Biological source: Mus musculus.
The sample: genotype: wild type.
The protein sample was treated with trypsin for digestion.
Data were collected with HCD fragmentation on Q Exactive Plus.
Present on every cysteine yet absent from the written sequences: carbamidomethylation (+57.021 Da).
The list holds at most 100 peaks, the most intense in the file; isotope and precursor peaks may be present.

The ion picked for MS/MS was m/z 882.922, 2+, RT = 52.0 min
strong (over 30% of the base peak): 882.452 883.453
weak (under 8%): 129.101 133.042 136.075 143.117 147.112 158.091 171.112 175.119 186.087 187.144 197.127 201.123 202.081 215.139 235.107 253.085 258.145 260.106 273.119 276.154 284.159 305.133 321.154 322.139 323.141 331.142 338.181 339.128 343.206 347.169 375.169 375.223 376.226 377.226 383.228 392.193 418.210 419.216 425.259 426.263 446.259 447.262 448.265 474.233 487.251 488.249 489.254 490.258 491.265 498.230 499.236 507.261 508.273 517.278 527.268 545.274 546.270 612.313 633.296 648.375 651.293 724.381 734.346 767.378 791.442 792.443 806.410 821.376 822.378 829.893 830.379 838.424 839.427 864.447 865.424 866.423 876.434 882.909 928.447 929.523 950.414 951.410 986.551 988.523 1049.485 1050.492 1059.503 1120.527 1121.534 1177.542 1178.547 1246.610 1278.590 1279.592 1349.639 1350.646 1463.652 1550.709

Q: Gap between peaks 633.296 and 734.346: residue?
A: Taking the difference yields 101.050, in agreement with threonine (T), residue mass 101.048.

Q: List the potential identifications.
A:
1. TLSNATGAVESTSQAGDR (99%)

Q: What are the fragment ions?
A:
175.119	y1
347.169	y3
418.210	y4
546.270	y5
633.296	y6
734.346	y7
821.376	y8
950.414	y9
1049.485	y10
1120.527	y11
1177.542	y12
1278.590	y13
1349.639	y14
1463.652	y15
1550.709	y16
215.139	b2
487.251	b5
158.091	y1-NH3
273.119	y2-NH3
197.127	b2-H2O
284.159	b3-H2O
187.144	a2
143.117	int AV-CO
171.112	int AV
186.087	int NA
201.123	int LS
202.081	int SN
822.378	y8+i
951.410	y9+i
1050.492	y10+i
1121.534	y11+i
1178.547	y12+i
1279.592	y13+i
1350.646	y14+i

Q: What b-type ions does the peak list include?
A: b2 and b5.

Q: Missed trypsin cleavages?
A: Zero.

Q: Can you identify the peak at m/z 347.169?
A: The ion y3 accounts for m/z 347.169: the last 3 residues (GDR), charge 1+.